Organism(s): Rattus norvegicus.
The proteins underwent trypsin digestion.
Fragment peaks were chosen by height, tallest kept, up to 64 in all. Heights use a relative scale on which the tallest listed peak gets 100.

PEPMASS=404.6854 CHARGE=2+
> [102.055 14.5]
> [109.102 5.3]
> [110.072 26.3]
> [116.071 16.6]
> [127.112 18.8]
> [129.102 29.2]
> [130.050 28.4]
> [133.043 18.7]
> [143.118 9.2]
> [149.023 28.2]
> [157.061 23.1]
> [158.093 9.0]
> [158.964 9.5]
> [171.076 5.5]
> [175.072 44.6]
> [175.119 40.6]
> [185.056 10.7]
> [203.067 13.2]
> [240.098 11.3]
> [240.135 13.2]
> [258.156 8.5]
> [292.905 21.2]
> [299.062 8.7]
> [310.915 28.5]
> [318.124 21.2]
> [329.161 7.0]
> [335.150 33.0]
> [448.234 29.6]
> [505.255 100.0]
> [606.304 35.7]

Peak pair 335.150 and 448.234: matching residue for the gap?
For a gap of 113.084, the match is leucine or isoleucine (L/I), with residue mass 113.084.

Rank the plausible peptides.
DSTGLC(+57.02)R (prob. 99%)

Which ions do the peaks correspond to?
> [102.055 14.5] ?
> [109.102 5.3] ?
> [110.072 26.3] ?
> [116.071 16.6] ?
> [127.112 18.8] ?
> [129.102 29.2] ?
> [130.050 28.4] ?
> [133.043 18.7] immonium C(cam)
> [143.118 9.2] ?
> [149.023 28.2] ?
> [157.061 23.1] ?
> [158.093 9.0] y1-17
> [158.964 9.5] ?
> [171.076 5.5] ?
> [175.072 44.6] a2
> [175.119 40.6] y1
> [185.056 10.7] b2-18
> [203.067 13.2] b2
> [240.098 11.3] ?
> [240.135 13.2] ?
> [258.156 8.5] ?
> [292.905 21.2] ?
> [299.062 8.7] ?
> [310.915 28.5] ?
> [318.124 21.2] y2-17
> [329.161 7.0] ?
> [335.150 33.0] y2
> [448.234 29.6] y3
> [505.255 100.0] y4
> [606.304 35.7] y5